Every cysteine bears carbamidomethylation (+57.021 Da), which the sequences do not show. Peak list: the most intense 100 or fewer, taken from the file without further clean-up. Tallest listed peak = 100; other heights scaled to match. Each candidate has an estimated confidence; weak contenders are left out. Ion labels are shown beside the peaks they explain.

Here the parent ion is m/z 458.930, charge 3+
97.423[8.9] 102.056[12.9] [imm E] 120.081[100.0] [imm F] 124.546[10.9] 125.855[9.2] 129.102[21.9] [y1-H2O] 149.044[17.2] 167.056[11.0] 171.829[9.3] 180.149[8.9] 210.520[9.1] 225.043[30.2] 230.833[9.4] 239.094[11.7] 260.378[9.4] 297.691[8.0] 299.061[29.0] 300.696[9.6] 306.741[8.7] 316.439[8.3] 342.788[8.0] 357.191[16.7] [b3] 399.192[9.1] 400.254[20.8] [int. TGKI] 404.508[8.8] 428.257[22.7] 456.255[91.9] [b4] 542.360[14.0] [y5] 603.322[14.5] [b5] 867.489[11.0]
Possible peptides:
#1 REAVFETGKIPK (0.90)
Modifications: none
Chemical formula: C62H103N17O18
Calculated monoisotopic mass: 1373.7667 Da
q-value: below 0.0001
Protein match: Uncharacterized protein (NVIE_000160, A0A060HEY9)
Location: 255-266
Protein's organism: Nitrososphaera viennensis
Precursor neutral mass: 1373.768 Da

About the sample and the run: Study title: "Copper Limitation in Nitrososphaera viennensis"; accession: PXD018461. Species of origin: Nitrososphaera viennensis EN76. Sample conditions: strain: EN76; material: cells; treatment: copper limitation (TETA chelator); time: 13 days; extract: TRIzol protein extract. Protease: trypsin. What were the spectra measured on? Q Exactive Plus. Peaks come from MaxQuant's processed lists, in which most multiply charged fragments are given as 1+.